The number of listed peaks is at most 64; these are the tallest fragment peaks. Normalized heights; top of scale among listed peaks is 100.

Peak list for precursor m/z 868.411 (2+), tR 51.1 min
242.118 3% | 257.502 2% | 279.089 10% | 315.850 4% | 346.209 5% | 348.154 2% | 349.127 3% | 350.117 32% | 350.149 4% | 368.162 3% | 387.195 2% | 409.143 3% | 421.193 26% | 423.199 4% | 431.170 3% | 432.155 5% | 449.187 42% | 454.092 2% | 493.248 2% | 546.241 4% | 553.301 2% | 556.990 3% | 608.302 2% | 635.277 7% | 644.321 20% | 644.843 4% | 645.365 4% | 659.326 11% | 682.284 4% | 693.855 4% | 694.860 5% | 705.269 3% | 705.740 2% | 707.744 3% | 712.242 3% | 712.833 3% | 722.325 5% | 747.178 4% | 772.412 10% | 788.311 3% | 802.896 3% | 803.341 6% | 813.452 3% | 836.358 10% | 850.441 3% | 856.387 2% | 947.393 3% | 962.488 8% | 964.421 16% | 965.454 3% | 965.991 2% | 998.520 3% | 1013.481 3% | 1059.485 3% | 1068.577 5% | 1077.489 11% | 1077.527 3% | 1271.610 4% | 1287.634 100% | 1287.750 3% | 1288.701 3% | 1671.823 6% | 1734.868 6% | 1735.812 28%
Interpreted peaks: y3 +AQK = 346.21; y5 +EC(cam) = 635.28; y6 +S = 722.33; y7 +N = 836.36; y8 +Q = 964.42; y9 +L = 1077.49; y11 +PL = 1287.63; y11²⁺ = 644.32; y12²⁺ +V = 693.86; b3 +M(ox)MA = 350.12; b4 +V = 449.19; b5 +P = 546.24; b6 +L = 659.33; b7 +L = 772.41; y8-NH3 = 947.39; y9-H2O = 1059.49; b4-H2O = 431.17; a4 = 421.19; parent = 1735.81
Top hit: M(ox)MAVPLLQNSEC(cam)AQK (50%) or MM(ox)AVPLLQNSEC(cam)AQK (45%)

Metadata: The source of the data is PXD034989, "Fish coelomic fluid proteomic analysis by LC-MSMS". Protease used: trypsin. Note that the instrument was timsTOF Pro.